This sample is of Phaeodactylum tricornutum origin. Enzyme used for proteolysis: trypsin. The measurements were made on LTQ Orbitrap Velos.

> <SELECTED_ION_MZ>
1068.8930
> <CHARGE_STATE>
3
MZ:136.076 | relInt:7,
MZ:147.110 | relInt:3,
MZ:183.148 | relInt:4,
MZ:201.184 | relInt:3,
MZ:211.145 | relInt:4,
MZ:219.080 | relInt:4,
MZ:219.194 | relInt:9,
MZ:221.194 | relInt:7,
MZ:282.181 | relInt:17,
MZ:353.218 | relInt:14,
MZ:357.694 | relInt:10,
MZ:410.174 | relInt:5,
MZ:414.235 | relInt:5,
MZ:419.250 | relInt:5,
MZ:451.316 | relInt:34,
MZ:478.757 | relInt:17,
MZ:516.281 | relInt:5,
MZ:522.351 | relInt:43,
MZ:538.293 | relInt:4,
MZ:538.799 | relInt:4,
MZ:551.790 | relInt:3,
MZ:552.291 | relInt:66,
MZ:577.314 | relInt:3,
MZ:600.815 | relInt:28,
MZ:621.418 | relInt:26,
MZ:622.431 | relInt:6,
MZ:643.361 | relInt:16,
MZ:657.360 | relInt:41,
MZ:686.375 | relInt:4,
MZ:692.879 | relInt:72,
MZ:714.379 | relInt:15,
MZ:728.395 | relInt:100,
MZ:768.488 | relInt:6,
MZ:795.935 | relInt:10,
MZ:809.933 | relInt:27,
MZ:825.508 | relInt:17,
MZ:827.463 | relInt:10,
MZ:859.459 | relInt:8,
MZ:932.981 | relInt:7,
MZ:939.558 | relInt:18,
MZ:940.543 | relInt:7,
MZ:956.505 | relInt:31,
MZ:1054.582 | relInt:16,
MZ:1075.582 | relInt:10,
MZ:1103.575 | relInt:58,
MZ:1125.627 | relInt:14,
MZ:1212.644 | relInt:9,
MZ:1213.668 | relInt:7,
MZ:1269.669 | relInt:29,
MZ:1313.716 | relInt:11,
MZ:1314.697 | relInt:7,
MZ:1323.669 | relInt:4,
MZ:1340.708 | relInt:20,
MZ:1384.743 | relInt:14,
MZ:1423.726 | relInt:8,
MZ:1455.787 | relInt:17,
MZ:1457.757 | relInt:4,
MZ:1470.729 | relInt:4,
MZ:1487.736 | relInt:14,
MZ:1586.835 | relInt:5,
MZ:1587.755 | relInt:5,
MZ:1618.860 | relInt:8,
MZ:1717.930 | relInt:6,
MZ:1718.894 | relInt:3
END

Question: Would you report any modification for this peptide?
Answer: Yes. Mods: an iTRAQ 8-plex tag on the N-terminus, oxidation on M14 and an iTRAQ 8-plex tag on K25.

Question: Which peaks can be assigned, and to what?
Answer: y1 +K[iTRAQ8plex] = 451.316, y2 +A = 522.351, y3 +V = 621.418, y4 +F = 768.488, y5 +G = 825.508, y6 +N = 939.558, y7 +D = 1054.582, y8 +A = 1125.627, y9 +S = 1212.644, y10 +G = 1269.669, y11 +A = 1340.708, y12 +M[Oxidation] = 1487.736, y13 +V = 1586.835, b1 +[iTRAQ8plex]-N = 419.250, b3 +TG = 577.314, b4 +H = 714.379, b4^2+ = 357.694, b5 +L = 827.463, b5^2+ = 414.235, b6 +E = 956.505, b6^2+ = 478.757, b7 +F = 1103.575, b7^2+ = 552.291, b8^2+ +P = 600.815, b9 +L = 1313.716, b9^2+ = 657.360, b10 +A = 1384.743, b10^2+ = 692.879, b11 +A = 1455.787, b11^2+ = 728.395, b12 +Y = 1618.860, b12^2+ = 809.933, b13 +V = 1717.930, b13^2+ = 859.459, b14^2+ +M[Oxidation] = 932.981, y11-NH3 = 1323.669, y12-NH3 = 1470.729, a7 = 1075.582, int. PL-CO = 183.148, int. PL = 211.145, int. M[Oxidation]A = 219.080, int. PLA = 282.181, int. PLAA = 353.218, int. YVM[Oxidation] = 410.174, int. PLAAY = 516.281, immonium Y = 136.076

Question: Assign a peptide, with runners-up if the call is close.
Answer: [iTRAQ8plex]-NTGHLEFPLAAYVM[Oxidation]AGSADNGFVAK[iTRAQ8plex]
Assignment confidence: 99%

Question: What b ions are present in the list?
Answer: b1, b3, b4, b5, b6, b7, b8, b9, b10, b11, b12, b13 and b14.

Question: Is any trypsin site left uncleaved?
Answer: Count: 0.

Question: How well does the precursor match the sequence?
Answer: +1.1 ppm, based on a calculated m/z of 1068.8918.